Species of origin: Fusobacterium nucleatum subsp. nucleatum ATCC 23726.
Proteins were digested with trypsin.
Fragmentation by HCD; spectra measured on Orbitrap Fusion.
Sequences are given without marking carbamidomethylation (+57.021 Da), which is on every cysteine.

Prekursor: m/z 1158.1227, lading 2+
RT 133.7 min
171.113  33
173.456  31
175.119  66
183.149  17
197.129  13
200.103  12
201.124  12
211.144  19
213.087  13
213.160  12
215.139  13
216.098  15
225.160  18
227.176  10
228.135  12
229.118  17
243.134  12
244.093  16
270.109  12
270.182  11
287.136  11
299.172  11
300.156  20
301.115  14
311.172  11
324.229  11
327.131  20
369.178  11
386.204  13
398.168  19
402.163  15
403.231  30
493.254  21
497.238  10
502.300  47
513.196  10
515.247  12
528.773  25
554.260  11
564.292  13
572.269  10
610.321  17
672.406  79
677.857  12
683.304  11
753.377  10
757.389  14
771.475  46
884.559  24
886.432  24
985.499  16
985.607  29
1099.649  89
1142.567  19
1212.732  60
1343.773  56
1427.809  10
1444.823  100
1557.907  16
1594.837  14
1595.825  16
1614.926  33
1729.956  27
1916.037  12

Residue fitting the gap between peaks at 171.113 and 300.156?
Difference 129.043, in line with glutamate (E) (residue mass 129.043).

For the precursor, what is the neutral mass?
First m/z − 1.00728, then × 2: 2314.231 Da.

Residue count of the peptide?
23 residues in total.

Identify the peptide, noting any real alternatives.
AVETGGADGLTMINTLVGIVLDR
Match confidence: very high, 99%

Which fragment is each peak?
b2 = 171.113; y1 = 175.119; internal LT-H2O = 197.129; internal VE-CO = 201.124; internal LV = 213.160; internal LT = 215.139; internal NT = 216.098; internal IN = 228.135; internal VE = 229.118; internal GAD = 244.093; internal LVG = 270.182; internal TGGA = 287.136; b3 = 300.156; internal GGAD = 301.115; y3-NH3 = 386.204; y3 = 403.231; b6-H2O = 497.238; y4 = 502.300; b6 = 515.247; y6 = 672.406; b8-H2O = 683.304; y7 = 771.475; y8 = 884.559; y9 = 985.607; y10 = 1099.649; y11 = 1212.732; y12 = 1343.773; y13 = 1444.823; y14 = 1557.907; y15 = 1614.926; y16 = 1729.956

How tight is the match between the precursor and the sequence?
Expected m/z 1158.1174; deviation +4.6 ppm.

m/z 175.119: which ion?
Peak m/z 175.119 -> y1: the last residue (R), charge 1+.

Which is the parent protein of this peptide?
Dihydroorotate dehydrogenase B (NAD(+)), catalytic subunit (pyrD, Q8RG85), residues 180 to 202.